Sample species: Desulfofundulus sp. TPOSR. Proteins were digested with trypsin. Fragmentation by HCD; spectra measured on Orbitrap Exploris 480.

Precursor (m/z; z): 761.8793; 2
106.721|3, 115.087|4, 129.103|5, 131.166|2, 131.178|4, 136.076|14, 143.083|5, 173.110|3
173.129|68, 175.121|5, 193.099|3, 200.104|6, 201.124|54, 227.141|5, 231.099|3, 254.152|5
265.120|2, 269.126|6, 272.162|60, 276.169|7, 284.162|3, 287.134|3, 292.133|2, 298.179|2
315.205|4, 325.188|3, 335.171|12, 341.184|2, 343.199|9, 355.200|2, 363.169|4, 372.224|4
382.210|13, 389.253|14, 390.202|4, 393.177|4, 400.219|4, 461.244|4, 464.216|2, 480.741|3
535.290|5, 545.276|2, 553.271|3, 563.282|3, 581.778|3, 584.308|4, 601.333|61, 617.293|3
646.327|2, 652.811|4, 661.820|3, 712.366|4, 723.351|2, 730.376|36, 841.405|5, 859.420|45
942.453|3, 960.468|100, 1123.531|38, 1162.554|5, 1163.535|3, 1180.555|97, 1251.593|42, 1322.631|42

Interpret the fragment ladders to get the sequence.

The precursor, m/z 761.8793 with charge state 2+, has neutral mass 1521.744 Da.

y series, reading in from the C-terminus, initial value water plus a proton (19.018):
y1 175.121: +156.103 = R
y2 276.169: +101.048 = T
y3 389.253: +113.084 = L/I
y5 601.333: +212.080 = possibly D + P
y6 730.376: +129.043 = E
y7 859.420: +129.044 = E
y8 960.468: +101.048 = T
y9 1123.531: +163.063 = Y
y10 1180.555: +57.024 = G
y11 1251.593: +71.038 = A
y12 1322.631: +71.038 = A
From the last y ion to the whole peptide (MH+): 200.12 = possibly L/I + S, or T + V

The b series goes from the N-terminus, and its starting value is a proton (1.007):
b2 201.124: +200.117 = possibly L/I + S, or T + V
b3 272.162: +71.038 = A
b4 343.199: +71.037 = A
b5 400.219: +57.020 = G
b6 563.282: +163.063 = Y

Reading, N- to C-terminus: [gap 200.117]AAGYTEE[gap 212.080]LTR (unresolved stretches are given as masses). L stands for leucine or isoleucine, which have the same mass.

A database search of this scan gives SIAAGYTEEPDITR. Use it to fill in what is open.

The gap of 200.117 is SI, calculated 200.116.
The gap of 212.080 is PD, calculated 212.080.
Its calculated mass is 1521.731 Da, and the precursor gives 1521.744.

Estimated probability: 99%
Peak labels:
115.087 → internal-AA-28
136.076 → Imm-Y
143.083 → internal-AA
173.129 → a2
175.121 → y1
200.104 → internal-AAG
201.124 → b2
231.099 → internal-TE
254.152 → b3-18
265.120 → internal-YT
272.162 → b3
276.169 → y2
292.133 → internal-AGY
315.205 → a4
325.188 → b4-18
343.199 → b4
363.169 → internal-AAGY
372.224 → y3-17
382.210 → b5-18
389.253 → y3
393.177 → internal-AGYT
400.219 → b5
480.741 → y8^2
535.290 → a6
545.276 → b6-18
563.282 → b6
581.778 → y10-18^2
584.308 → y5-17
601.333 → y5
617.293 → y11-18^2
646.327 → b7-18
652.811 → y12-18^2
661.820 → y12^2
712.366 → y6-18
730.376 → y6
841.405 → y7-18
859.420 → y7
942.453 → y8-18
960.468 → y8
1123.531 → y9
1162.554 → y10-18
1163.535 → y10-17
1180.555 → y10
1251.593 → y11
1322.631 → y12